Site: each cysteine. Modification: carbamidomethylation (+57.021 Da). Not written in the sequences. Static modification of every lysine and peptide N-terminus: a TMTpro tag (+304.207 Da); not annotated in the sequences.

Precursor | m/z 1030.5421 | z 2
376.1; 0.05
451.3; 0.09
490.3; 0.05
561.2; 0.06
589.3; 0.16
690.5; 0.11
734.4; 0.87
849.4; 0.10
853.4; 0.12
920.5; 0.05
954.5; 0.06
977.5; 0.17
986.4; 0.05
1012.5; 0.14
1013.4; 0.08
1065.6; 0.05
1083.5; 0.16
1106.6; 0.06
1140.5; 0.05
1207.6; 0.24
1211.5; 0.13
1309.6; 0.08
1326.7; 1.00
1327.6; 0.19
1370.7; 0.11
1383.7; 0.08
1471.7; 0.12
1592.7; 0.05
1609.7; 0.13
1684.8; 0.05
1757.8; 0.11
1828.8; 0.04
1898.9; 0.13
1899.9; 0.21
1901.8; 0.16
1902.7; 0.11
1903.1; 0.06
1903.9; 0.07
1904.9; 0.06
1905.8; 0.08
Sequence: ANVTYTEGADGPEK
Estimated probability: 0.99
Alternatives: nothing close
Modified residues: only the fixed ones; Molecular formula: C77[13C]14H144N18[15N]4O31; Calculated mass: 2059.0719 Da; Precursor error: -1.1 ppm; Explained intensity: 76%; Bond coverage: 12 of 13; Species: Streptomyces formicae; Order not fixed by the main ion series: P12-E13
Annotation: {"376.1": "b1+", "451.3": "y1+", "490.3": "b2+", "589.3": "b3+", "690.5": "b4+", "734.4": "y4+", "849.4": "y5+", "853.4": "b5+", "920.5": "y6+", "954.5": "b6+", "977.5": "y7+", "1065.6": "b7-H2O+", "1083.5": "b7+", "1106.6": "y8+", "1140.5": "b8+", "1207.6": "y9+", "1211.5": "b9+", "1309.6": "b10-NH3+", "1326.7": "b10+", "1327.6": "b10+ M+1", "1370.7": "y10+", "1383.7": "b11+", "1471.7": "y11+", "1592.7": "b13-NH3+", "1609.7": "b13+", "1684.8": "y13+"}

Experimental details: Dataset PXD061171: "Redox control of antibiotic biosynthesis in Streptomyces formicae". Derived from Streptomyces formicae. Experimental condition: material: whole-cell biomass; medium: SFM agar; time: 5 days growth. Proteolysis: trypsin. Spectra were acquired by CID fragmentation; the instrument was Orbitrap Eclipse. Fragment tolerance: 0.5 m/z.